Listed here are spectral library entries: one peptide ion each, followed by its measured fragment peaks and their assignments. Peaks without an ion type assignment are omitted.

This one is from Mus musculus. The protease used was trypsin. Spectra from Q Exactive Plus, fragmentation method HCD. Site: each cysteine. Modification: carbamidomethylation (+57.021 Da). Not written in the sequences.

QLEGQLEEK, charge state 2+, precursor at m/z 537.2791
84.045/28 (immonium E-H2O)
84.081/54 (immonium K-NH3)
86.097/100 (immonium L/I)
101.071/15 (a1)
102.055/30 (immonium E)
129.102/85 (y1-H2O)
130.086/20 (y1-NH3)
147.112/32 (y1)
214.155/13 (a2)
225.123/10 (b2-NH3)
258.144/29 (y2-H2O)
276.154/13 (y2)
387.187/6 (y3-H2O)
518.281/13 (y4)
528.272/9 (precursor-H2O++)
703.362/14 (y6)
780.378/8 (b7-H2O)
832.399/15 (y7)
Certainty: very likely

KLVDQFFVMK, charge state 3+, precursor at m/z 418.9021
101.071/4 (immonium Q)
104.053/12 (immonium M)
120.081/100 (immonium F)
129.102/28 (y1-H2O)
130.086/13 (y1-NH3)
147.112/27 (y1)
278.153/17 (y2)
341.255/4 (b3)
377.223/11 (y3)
456.281/9 (b4)
524.289/13 (y4)
567.310/3 (b5-NH3)
584.339/3 (b5)
Certainty: near certain